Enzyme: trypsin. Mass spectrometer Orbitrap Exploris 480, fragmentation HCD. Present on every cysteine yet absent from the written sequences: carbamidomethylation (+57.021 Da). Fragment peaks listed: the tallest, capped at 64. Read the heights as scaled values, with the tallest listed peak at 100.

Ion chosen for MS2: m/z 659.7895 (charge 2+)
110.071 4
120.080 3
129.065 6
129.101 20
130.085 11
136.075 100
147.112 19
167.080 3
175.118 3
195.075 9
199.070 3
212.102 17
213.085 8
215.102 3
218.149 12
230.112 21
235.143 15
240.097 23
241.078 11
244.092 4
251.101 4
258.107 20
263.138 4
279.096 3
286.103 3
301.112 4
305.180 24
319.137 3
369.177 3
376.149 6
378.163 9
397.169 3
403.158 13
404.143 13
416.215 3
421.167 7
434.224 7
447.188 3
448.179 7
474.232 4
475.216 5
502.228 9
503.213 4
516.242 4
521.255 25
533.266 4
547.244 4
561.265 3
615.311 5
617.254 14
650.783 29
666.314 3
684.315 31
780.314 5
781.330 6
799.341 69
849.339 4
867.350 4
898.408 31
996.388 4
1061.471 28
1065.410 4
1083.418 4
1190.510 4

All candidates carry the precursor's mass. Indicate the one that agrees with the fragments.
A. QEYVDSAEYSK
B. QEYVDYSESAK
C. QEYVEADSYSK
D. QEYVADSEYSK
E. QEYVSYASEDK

Chosen: B (QEYVDYSESAK). b and y ions with a match: 8 for A, 12 for B, 7 for C, 7 for D and 7 for E.

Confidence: confident
Interpreted peaks: imm(Y) = 136.075, y7 = 799.341, y6 = 684.315, y8 = 898.408, precursor-H2O++ = 650.783, y9 = 1061.471, y5 = 521.255, y3 = 305.180, b2-H2O = 240.097, a2 = 230.112, b2 = 258.107, y1-H2O = 129.101, y1 = 147.112, YV-CO internal = 235.143, b5-H2O = 617.254, b3-H2O = 403.158, b3-NH3 = 404.143, y2 = 218.149, y1-NH3 = 130.085, b2-NH3 = 241.078, YVD internal = 378.163, b4-H2O = 502.228, b3 = 421.167, y4 = 434.224, y7-H2O = 781.330, b6-H2O = 780.314, YV internal = 263.138, y10 = 1190.510, b8-H2O = 996.388, b9-H2O = 1083.418, b7-H2O = 867.350, b4-NH3 = 503.213, YS internal = 251.101, y4-H2O = 416.215, VD internal = 215.102, DY internal = 279.096